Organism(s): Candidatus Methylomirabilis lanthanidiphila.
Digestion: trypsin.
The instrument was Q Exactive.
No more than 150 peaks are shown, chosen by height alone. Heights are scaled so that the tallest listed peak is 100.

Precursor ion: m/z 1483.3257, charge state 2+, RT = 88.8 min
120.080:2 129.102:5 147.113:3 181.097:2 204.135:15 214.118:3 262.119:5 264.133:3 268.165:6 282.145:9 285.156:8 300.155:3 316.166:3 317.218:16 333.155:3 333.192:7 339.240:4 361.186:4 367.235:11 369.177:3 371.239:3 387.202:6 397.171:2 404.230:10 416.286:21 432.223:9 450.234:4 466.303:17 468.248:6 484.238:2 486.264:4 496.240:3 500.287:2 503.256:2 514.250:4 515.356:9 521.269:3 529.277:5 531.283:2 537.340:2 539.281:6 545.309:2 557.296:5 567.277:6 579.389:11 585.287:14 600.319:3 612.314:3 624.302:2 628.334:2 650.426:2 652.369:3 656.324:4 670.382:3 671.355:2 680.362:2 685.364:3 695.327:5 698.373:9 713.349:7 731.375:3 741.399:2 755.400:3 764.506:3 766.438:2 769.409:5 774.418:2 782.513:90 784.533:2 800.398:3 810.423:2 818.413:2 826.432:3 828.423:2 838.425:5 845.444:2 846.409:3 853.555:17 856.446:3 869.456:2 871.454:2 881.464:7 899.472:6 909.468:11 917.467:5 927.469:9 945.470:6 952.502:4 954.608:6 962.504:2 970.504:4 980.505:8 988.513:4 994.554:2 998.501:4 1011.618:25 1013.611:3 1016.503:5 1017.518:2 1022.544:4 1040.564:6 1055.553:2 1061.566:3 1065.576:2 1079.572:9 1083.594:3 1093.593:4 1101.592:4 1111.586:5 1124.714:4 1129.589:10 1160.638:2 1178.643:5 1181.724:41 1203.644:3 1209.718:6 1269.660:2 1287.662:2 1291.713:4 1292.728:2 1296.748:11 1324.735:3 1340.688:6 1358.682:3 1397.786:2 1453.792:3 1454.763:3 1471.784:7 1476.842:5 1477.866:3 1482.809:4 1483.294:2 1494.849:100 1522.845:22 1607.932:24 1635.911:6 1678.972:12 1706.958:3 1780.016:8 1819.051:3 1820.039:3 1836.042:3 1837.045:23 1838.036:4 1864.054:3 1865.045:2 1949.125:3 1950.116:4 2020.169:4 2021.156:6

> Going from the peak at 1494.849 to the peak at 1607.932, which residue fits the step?
The distance between the peaks is 113.083, which fits the residue mass of leucine or isoleucine (L/I), 113.084.

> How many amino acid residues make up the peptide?
32 residues in total.

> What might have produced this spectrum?
FGGVAPTTS(fo)VALGTALPTDGIGTAPGLVVIGK
Posterior probability: 85%

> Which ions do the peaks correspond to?
y1 (147.113), y2 (204.135), y3 (317.218), y4 (416.286), y5 (515.356), y8 (782.513), y9 (853.555), y10 (954.608), y11 (1011.618), y12 (1124.714), y13 (1181.724), y14 (1296.748), y15 (1397.786), y16 (1494.849), y17 (1607.932), y18 (1678.972), y19 (1780.016), y20 (1837.045), y22 (2021.156), b3 (262.119), b4 (361.186), b5 (432.223), b6 (529.277), b8 (731.375), b9 (846.409), b10 (945.470), b11 (1016.503), b12 (1129.589), b14 (1287.662), b15 (1358.682), b16 (1471.784), y1-H2O (129.102), y16-H2O (1476.842), y20-H2O (1819.051), b7-H2O (612.314), b11-H2O (998.501), b12-H2O (1111.586), b14-H2O (1269.660), b15-H2O (1340.688), a4 (333.192), a5 (404.230), a10 (917.467), a11 (988.513), a12 (1101.592), internal GGV (214.118), internal VAP (268.165), internal PTT-H2O (282.145), internal GGVA (285.156), internal PTT (300.155), internal PGLV (367.235), internal PGLVV (466.303), internal PTDGI (484.238), internal PTTS(fo)V (514.250), internal PGLVVI (579.389), internal PTTS(fo)VA (585.287), imm(F) (120.080), y20 M+1 (1838.036)

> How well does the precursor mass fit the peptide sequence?
Taking 1483.3159 as the calculated m/z, the error equals +6.6 ppm.

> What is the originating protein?
IPTL-CTERM protein sorting domain-containing protein (MELA_00855, A0A564ZIL9), residues 174 to 205.